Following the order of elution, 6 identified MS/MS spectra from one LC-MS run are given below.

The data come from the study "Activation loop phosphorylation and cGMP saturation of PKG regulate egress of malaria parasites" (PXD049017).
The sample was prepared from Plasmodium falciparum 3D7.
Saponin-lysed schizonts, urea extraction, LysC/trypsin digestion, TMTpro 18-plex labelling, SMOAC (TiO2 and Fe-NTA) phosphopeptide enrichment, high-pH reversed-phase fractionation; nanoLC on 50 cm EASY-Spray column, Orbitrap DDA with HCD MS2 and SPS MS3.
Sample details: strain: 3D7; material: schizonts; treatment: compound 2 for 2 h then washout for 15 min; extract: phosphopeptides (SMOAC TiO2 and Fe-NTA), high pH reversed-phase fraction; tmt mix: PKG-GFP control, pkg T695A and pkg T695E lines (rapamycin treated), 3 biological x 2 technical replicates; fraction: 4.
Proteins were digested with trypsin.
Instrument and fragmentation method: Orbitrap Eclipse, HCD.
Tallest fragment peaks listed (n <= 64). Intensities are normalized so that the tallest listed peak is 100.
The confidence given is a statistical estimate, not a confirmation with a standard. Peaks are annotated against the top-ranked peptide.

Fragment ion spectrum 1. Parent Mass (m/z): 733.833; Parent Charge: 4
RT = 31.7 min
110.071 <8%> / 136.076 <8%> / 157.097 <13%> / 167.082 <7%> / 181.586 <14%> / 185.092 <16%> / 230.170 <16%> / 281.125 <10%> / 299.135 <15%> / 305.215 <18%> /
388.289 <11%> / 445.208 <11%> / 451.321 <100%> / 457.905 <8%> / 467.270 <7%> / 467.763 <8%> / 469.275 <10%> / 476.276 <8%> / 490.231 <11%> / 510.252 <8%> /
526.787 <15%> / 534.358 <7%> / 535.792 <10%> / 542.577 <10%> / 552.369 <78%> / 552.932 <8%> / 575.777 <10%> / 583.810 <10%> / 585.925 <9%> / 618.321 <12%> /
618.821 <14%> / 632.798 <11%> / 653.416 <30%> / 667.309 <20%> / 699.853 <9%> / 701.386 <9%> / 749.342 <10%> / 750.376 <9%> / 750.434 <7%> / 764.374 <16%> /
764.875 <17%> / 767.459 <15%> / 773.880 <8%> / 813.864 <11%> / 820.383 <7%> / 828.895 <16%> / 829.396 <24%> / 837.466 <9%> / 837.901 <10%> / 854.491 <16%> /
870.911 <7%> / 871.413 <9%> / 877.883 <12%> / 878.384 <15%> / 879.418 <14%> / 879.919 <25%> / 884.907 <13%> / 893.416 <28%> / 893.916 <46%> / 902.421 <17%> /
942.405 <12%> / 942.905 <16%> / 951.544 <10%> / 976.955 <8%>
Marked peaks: 110.071 = immonium H, 136.076 = immonium Y, 157.097 = internal PS-CO, 167.082 = internal PS-H2O, 185.092 = internal PS, 281.125 = internal PSN-H2O, 299.135 = internal PSN, 305.215 = tag ion, 451.321 = y1, 467.270 = y6-H2O²⁺, 467.763 = y6-NH3²⁺, 469.275 = b5-H3PO4²⁺, 476.276 = y6²⁺, 526.787 = b6-H3PO4²⁺, 534.358 = y2-H2O, 552.369 = y2, 575.777 = b6²⁺, 583.810 = b7-H3PO4²⁺, 632.798 = b7²⁺, 653.416 = y3, 667.309 = b8-H3PO4²⁺, 750.434 = y4-NH3, 767.459 = y4, 837.466 = y5-NH3, 854.491 = y5, 877.883 = b11-H3PO4²⁺, 878.384 = b11-H3PO4²⁺ 13C, 942.405 = b12-H3PO4²⁺, 942.905 = b12-H3PO4²⁺ 13C, 951.544 = y6
Proposed sequence: [TMTpro]-HRRNS[Phospho]DNS[Phospho]YEEEPSNTTK[TMTpro]
Chance of being right: 0.95
PTMs: a TMTpro tag on the N-terminus, phosphorylation on S5, phosphorylation on S8 and a TMTpro tag on K18
Elemental formula: C102[13C]14H186N32[15N]4O48P2
Measured neutral mass: 2931.303 Da

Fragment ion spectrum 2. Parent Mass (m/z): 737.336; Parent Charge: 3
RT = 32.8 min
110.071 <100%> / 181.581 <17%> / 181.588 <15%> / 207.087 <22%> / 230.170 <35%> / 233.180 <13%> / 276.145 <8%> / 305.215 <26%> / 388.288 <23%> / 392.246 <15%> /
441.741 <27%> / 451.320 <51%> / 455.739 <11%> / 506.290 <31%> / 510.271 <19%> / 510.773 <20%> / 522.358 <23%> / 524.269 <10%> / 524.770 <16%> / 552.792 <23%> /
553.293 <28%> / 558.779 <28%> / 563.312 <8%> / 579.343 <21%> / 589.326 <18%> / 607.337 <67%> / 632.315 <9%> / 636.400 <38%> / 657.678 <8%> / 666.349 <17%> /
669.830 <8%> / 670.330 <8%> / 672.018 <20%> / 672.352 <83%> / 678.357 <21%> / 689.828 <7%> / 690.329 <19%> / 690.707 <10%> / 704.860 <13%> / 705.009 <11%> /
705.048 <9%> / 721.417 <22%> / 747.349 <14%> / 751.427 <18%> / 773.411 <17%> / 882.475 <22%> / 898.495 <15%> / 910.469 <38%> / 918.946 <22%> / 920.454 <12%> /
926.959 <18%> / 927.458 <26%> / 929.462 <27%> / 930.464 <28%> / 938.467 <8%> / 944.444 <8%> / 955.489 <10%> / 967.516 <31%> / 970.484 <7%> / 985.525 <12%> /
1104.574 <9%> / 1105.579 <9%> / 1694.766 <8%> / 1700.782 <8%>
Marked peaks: 110.071 = immonium H, 305.215 = tag ion, 392.246 = b1, 451.320 = y1, 455.739 = b6-H3PO4²⁺, 506.290 = b2, 522.358 = y2, 524.269 = b7-H3PO4²⁺, 552.792 = y7-H3PO4²⁺, 553.293 = y7-H3PO4²⁺ 13C, 579.343 = a3, 589.326 = b3-H2O, 607.337 = b3, 636.400 = y3, 751.427 = y4, 773.411 = b5-H3PO4, 898.495 = y5, 910.469 = b6-H3PO4, 967.516 = y6-H3PO4, 1104.574 = y7-H3PO4, 1105.579 = y7-H3PO4 13C
Proposed sequence: [TMTpro]-SNTPS[Phospho]HHS[Phospho]FDNAK[TMTpro]
Chance of being right: 0.98
PTMs: a TMTpro tag on the N-terminus, phosphorylation on S5, phosphorylation on S8 and a TMTpro tag on K13
Elemental formula: C76[13C]14H140N22[15N]4O34P2
Measured neutral mass: 2208.986 Da

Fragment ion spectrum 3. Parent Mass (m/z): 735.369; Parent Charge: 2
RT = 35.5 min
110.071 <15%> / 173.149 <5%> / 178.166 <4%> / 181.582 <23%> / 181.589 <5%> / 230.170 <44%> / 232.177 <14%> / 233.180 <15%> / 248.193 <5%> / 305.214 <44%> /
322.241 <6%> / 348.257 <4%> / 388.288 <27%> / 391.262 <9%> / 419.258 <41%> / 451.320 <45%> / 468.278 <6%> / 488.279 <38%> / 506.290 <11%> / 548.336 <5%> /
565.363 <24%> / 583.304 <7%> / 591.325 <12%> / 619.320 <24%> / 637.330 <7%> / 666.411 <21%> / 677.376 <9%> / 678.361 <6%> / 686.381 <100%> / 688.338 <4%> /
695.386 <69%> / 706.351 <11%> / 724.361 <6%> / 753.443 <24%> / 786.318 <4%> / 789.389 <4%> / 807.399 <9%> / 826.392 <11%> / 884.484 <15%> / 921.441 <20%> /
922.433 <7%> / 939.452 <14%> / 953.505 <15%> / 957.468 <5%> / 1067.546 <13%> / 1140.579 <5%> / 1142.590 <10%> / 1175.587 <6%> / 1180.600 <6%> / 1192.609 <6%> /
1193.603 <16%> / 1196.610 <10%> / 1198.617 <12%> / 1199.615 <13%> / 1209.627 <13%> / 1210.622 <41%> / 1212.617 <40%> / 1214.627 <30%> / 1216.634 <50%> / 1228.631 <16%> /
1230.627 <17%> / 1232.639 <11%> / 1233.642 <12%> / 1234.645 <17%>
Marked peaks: 305.214 = tag ion, 391.262 = a1, 419.258 = b1, 451.320 = y1, 488.279 = b2-H3PO4, 548.336 = y2-NH3, 565.363 = y2, 619.320 = b3-H3PO4, 666.411 = y3, 686.381 = precursor-H3PO4²⁺, 706.351 = b4-H3PO4, 753.443 = y4, 786.318 = b4-H2O, 807.399 = b5-H3PO4, 884.484 = y5, 921.441 = b6-H3PO4, 953.505 = y6-H3PO4
Proposed sequence: [TMTpro]-NS[Phospho]MSTNK[TMTpro]
Chance of being right: 0.95
PTMs: a TMTpro tag on the N-terminus, phosphorylation on S2 and a TMTpro tag on K7
Elemental formula: C45[13C]14H103N12[15N]4O22PS
Measured neutral mass: 1468.723 Da

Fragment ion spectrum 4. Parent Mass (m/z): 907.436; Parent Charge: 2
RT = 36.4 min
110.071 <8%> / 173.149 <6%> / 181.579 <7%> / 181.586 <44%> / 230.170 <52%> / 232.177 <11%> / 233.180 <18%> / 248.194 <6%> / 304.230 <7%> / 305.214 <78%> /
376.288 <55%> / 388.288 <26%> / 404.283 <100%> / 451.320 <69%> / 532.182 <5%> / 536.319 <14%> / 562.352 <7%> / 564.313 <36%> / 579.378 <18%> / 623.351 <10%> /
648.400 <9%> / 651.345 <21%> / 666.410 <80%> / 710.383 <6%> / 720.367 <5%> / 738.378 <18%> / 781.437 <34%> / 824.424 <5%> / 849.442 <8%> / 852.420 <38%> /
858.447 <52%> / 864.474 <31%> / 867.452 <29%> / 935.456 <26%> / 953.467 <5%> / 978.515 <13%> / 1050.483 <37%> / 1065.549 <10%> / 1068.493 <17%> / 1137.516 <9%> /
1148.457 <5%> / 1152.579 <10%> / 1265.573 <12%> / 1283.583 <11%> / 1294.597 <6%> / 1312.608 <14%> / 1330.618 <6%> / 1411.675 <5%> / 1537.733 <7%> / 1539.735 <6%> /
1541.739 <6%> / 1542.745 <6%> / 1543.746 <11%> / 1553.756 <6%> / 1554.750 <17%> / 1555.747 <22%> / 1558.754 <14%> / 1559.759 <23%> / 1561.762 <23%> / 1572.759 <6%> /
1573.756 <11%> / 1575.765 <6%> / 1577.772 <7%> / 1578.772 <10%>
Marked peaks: 305.214 = tag ion, 376.288 = a1, 404.283 = b1, 451.320 = y1, 536.319 = a2, 562.352 = y2-NH3, 564.313 = b2, 579.378 = y2, 623.351 = a3, 648.400 = y3-H2O, 651.345 = b3, 666.410 = y3, 710.383 = a4, 720.367 = b4-H2O, 738.378 = b4, 781.437 = y4, 824.424 = a5, 852.420 = b5, 858.447 = precursor-H3PO4²⁺, 864.474 = y5-H3PO4, 935.456 = b6-H3PO4, 978.515 = y6-H3PO4, 1050.483 = b7-H3PO4, 1065.549 = y7-H3PO4, 1137.516 = b8-H3PO4, 1148.457 = b7, 1152.579 = y8-H3PO4, 1265.573 = b9-H3PO4, 1312.608 = y9-H3PO4
Proposed sequence: [TMTpro]-VC[Carbamidomethyl]SSNT[Phospho]DSQK[TMTpro]
Chance of being right: 0.95
PTMs: a TMTpro tag on the N-terminus, carbamidomethylation on C2, phosphorylation on T6 and a TMTpro tag on K10
Elemental formula: C58[13C]14H123N16[15N]4O29PS
Measured neutral mass: 1812.857 Da

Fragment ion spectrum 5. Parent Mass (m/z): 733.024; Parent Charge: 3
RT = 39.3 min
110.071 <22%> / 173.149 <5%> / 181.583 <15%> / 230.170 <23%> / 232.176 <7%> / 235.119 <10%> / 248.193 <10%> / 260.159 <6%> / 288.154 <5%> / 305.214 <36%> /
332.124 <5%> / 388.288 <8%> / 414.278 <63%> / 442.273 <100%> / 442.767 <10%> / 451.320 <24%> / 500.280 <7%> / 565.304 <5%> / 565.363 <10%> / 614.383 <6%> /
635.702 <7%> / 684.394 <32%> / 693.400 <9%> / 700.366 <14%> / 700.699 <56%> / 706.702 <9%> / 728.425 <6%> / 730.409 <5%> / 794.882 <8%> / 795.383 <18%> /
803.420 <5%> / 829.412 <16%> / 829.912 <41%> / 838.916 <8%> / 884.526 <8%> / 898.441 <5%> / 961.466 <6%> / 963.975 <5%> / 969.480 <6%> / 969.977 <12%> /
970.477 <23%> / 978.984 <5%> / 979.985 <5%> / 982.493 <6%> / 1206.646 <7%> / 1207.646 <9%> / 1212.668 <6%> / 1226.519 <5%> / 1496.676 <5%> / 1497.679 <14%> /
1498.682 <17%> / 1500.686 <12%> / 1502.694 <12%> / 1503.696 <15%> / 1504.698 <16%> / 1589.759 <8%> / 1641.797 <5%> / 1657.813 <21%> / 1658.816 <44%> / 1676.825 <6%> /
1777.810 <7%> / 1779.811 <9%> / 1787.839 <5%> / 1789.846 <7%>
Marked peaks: 110.071 = immonium H, 305.214 = tag ion, 414.278 = a1, 442.273 = b1, 442.767 = y4²⁺, 451.320 = y1, 500.280 = y5²⁺, 614.383 = y2, 700.366 = precursor-H3PO4³⁺, 728.425 = y3, 829.412 = y11-H3PO4²⁺, 884.526 = y4, 1657.813 = y11-H3PO4
Proposed sequence: [TMTpro]-HPS[Phospho]YAEEDRNYK[TMTpro]
Chance of being right: 0.98
PTMs: a TMTpro tag on the N-terminus, phosphorylation on S3 and a TMTpro tag on K12
Elemental formula: C81[13C]14H144N21[15N]4O32P
Measured neutral mass: 2196.050 Da

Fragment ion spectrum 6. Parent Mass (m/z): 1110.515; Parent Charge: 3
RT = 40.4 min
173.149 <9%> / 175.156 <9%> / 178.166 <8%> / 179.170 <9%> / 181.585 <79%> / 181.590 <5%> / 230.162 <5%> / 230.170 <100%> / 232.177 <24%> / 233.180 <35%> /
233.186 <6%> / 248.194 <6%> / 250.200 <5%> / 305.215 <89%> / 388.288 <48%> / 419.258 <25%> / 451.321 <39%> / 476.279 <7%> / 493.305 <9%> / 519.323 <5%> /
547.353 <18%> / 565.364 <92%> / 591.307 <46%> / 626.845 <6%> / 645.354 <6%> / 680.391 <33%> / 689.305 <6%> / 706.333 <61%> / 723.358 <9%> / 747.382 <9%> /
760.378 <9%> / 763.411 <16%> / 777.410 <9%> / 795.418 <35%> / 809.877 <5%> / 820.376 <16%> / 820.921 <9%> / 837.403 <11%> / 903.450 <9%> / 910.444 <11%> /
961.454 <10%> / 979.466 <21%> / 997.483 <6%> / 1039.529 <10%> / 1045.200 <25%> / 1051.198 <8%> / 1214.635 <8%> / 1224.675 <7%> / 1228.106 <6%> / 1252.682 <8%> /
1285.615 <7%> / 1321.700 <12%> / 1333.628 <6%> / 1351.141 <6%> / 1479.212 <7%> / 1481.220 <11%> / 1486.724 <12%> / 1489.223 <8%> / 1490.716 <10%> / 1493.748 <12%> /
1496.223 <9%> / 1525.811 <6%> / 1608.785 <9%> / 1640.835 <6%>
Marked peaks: 305.215 = tag ion, 419.258 = b1, 451.321 = y1, 476.279 = b2, 547.353 = y2-H2O, 565.364 = y2, 591.307 = b3, 626.845 = b6²⁺, 680.391 = y3, 689.305 = b4-NH3, 706.333 = b4, 747.382 = b9-H3PO4²⁺, 763.411 = y8-H3PO4²⁺, 777.410 = y4-H2O, 795.418 = y4, 820.376 = b5, 820.921 = y9-H3PO4²⁺, 910.444 = y5, 979.466 = y6-H3PO4, 1252.682 = b6, 1321.700 = b7-H3PO4, 1493.748 = b9-H3PO4, 1525.811 = y8-H3PO4, 1608.785 = b10-H3PO4, 1640.835 = y9-H3PO4
Proposed sequence: [TMTpro]-NGDDNK[TMTpro]S[Phospho]GDDNK[TMTpro]S[Phospho]DDDNK[TMTpro]
Chance of being right: 0.99
PTMs: a TMTpro tag on the N-terminus, a TMTpro tag on K6, phosphorylation on S7, a TMTpro tag on K12, phosphorylation on S13 and a TMTpro tag on K18
Elemental formula: C104[13C]28H215N29[15N]8O57P2
Measured neutral mass: 3328.523 Da